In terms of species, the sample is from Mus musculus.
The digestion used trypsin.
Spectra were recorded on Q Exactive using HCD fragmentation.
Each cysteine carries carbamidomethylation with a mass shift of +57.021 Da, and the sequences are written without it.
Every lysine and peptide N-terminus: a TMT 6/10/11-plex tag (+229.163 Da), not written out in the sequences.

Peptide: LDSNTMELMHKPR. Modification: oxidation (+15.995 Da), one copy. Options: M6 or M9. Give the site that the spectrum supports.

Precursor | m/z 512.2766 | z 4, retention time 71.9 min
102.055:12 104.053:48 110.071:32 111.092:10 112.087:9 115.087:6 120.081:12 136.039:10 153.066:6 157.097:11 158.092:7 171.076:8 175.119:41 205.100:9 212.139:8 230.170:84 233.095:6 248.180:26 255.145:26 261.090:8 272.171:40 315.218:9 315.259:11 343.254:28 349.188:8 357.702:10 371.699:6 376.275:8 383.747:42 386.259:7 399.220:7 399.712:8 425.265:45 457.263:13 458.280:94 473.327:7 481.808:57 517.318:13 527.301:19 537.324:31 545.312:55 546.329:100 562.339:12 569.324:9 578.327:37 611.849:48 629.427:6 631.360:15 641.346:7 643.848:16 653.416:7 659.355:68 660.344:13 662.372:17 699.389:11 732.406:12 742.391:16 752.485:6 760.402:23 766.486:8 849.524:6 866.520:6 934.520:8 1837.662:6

With the modification at M9, the peptide reads LDSNTMELM(ox)HKPR. Checked against y(5)^2 at 457.263 and y(7)^2 at 578.327: M9 fits, no fit for M6.

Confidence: confident, 99%
Ion assignments: y(7)-CH4SO^2 (546.329) | b(2) (458.280) | whole tag (230.170) | b(4) (659.355) | b(3) (545.312) | y(8)-CH4SO^2 (611.849) | Imm-M (104.053) | y(5)-CH4SO^2 (425.265) | y(4)^2 (383.747) | y(1) (175.119) | y(2) (272.171) | y(7)^2 (578.327) | Imm-H (110.071) | b(1) (343.254) | y(2)-NH3 (255.145) | b(5) (760.402) | b(3)-H2O (527.301) | y(8)^2 (643.848) | b(5)-H2O (742.391) | a(4) (631.360) | y(5)^2 (457.263) | a(3) (517.318) | a(5) (732.406) | Imm-E (102.055) | a(1) (315.259) | y(3)^2 (315.218) | Imm-R-NH3 (112.087) | internal-TM-CO (205.100) | y(7)-H2O^2 (569.324) | y(4) (766.486) | internal-ME (261.090) | b(4)-H2O (641.346) | y(1)-NH3 (158.092) | internal-TM (233.095) | y(3) (629.427) | y(5)-CH4SO (849.524)